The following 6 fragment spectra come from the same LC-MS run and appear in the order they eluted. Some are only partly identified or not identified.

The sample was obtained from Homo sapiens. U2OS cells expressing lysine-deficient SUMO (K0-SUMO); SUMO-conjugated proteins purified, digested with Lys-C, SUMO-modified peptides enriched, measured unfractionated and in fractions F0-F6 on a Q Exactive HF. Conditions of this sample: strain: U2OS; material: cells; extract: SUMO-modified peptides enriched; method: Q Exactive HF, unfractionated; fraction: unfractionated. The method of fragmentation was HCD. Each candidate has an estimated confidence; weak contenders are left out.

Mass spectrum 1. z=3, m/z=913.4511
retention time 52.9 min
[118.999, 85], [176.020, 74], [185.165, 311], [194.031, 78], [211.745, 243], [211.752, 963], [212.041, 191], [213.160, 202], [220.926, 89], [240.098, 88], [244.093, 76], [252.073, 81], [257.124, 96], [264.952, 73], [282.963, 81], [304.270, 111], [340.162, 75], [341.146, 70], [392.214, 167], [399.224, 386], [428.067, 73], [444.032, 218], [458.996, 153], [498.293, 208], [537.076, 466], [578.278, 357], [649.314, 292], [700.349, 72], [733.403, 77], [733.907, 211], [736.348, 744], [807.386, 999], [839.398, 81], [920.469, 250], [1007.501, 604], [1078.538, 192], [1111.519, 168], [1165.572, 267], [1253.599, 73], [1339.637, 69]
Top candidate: (+42.01)-SESKVLGEVGKQDSSSASLASAGESTGK
How sure: likely
Runners-up: SESKVLGEVGK(+42.01)QDSSSASLASAGESTGK, unlikely
Localization is not certain.
Fragment annotation for the leading candidate:
y9 807.386
y8 736.348
y11 1007.501
internal VLGE 399.224
y6 578.278
internal VL-CO 185.165
y7 649.314
y13 1165.572
y10 920.469
internal VL 213.160
y12 1078.538
y4 392.214
internal QD 244.093
y15 1339.637

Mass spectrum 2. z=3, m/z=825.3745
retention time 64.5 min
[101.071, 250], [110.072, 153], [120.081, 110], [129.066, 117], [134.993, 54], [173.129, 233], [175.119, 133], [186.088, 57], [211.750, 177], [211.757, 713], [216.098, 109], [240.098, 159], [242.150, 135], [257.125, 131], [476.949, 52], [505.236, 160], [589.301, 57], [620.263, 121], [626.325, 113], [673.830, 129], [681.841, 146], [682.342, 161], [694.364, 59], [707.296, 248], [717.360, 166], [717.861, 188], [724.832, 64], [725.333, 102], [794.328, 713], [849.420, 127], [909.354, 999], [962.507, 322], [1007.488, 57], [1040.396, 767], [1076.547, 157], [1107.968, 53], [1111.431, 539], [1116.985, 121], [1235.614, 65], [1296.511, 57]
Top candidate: AGINADGHLINTGQAMDSSDNSER as its M+1 isotope
How sure: probable
Fragment annotation:
y8 909.354
y9 1040.396
y7 794.328
y10 1111.431
b10 962.507
a2 101.071
y6 707.296
b15(2+) isotope 717.861
b15(2+) 717.360
b14(2+) isotope 682.342
y4 505.236
b11 1076.547
H immonium 110.072
b14(2+) 681.841
b3 242.150
y1 175.119
internal GQA 257.125
b9 849.420
y5 620.263
b2 129.066
internal NT 216.098
b12(2+) 589.301
internal NA 186.088
y12 1296.511
y21-NH3(2+) 1107.968

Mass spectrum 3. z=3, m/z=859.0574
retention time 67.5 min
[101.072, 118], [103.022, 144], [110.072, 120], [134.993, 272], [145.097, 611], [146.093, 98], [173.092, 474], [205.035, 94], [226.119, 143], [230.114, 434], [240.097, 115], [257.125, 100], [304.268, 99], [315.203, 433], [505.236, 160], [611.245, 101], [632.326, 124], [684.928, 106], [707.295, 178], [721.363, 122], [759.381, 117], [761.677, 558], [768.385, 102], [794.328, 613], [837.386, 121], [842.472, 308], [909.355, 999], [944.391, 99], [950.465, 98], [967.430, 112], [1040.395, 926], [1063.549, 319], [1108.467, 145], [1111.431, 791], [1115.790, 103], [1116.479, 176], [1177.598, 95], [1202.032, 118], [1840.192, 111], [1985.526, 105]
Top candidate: TAGINADGHLINTGQAMDSSDNSER as its M+1 isotope
How sure: probable
Fragment annotation:
y8 909.355
y9 1040.395
y10 1111.431
y7 794.328
a2 145.097
b2 173.092
b3 230.114
b11 1063.549
y6 707.295
y21(2+) 1116.479
y4 505.236
b9 837.386
H immonium 110.072
Q immonium 101.072
y11-H2O(2+) 611.245
internal GQA 257.125
b10 950.465
b12 1177.598

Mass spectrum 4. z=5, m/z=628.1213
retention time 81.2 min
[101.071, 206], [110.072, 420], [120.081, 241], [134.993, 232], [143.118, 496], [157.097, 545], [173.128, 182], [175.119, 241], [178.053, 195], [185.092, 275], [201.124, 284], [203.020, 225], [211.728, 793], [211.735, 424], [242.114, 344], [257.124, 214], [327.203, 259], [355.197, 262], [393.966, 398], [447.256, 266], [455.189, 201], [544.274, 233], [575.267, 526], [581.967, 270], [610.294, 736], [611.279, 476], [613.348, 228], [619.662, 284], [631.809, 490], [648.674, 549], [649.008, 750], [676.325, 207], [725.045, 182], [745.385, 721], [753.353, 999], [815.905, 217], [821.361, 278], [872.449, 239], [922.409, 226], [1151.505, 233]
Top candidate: (+43.01)-GEGGSHGVIQDLSILHQHVQQQPAQHHR
How sure: possible
Fragment annotation:
y16(3+) isotope 649.008
y6 745.385
y16(3+) 648.674
H immonium 110.072
y15(3+) 619.662
y14(3+) 581.967
y1 175.119
y14(2+) 872.449
y13(3+) 544.274
y13(2+) 815.905
Q immonium 101.071

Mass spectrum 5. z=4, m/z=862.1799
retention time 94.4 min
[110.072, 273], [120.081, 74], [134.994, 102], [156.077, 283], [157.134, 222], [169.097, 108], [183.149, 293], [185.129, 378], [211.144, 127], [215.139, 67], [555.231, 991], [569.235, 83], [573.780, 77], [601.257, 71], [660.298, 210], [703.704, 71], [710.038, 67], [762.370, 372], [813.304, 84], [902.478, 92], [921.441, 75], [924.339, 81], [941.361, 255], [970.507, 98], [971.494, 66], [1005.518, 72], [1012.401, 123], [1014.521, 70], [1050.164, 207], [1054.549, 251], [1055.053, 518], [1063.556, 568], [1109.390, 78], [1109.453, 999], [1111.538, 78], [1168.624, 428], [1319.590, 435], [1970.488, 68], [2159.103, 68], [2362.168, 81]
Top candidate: LALEQQQWLHAHHPLHSVPLPAQEDYYSH as its M+1 isotope
How sure: probable
Fragment annotation:
y9 1109.453
y9(2+) 555.231
b18(2+) 1063.556
b18-H2O(2+) isotope 1055.053
y11 1319.590
b20(2+) 1168.624
b2 185.129
internal PL-CO 183.149
y1 156.077
H immonium 110.072
y7 941.361
b18-H2O(2+) 1054.549
a2 157.134
y11(2+) 660.298
internal PL 211.144
y8 1012.401
internal PA 169.097
b16(2+) 970.507
y6 813.304
y4 569.235
y7-NH3 924.339
y23(3+) 921.441

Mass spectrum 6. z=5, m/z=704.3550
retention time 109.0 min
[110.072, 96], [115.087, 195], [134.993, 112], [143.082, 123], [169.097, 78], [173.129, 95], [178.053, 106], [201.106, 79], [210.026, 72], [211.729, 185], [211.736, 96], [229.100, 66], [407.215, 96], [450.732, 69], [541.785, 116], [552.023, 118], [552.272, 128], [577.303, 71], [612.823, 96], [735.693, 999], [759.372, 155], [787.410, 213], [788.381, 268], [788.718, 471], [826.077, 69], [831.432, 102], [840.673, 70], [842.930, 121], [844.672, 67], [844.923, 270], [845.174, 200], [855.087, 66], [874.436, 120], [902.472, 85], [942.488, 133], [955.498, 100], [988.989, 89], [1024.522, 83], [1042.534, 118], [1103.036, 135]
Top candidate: AAPYRDLPASLSAPMSAAHQLQAMHAQSAELQR
How sure: probable
Fragment annotation:
y20(3+) 735.693
y22(3+) isotope 788.718
y22(3+) 788.381
b7 787.410
a2 115.087
y21(3+) 759.372
y20(2+) 1103.036
b2 143.082
y15(2+) 874.436
b10 1042.534
y7 831.432
b9 955.498
y7-H2O(2+) 407.215
b12-H2O(2+) 612.823
H immonium 110.072
y18(2+) 988.989
y8 902.472
b10-H2O 1024.522
internal PM-CO 201.106
internal AP 169.097
y23(3+) 826.077
y24(3+) 855.087
internal PM 229.100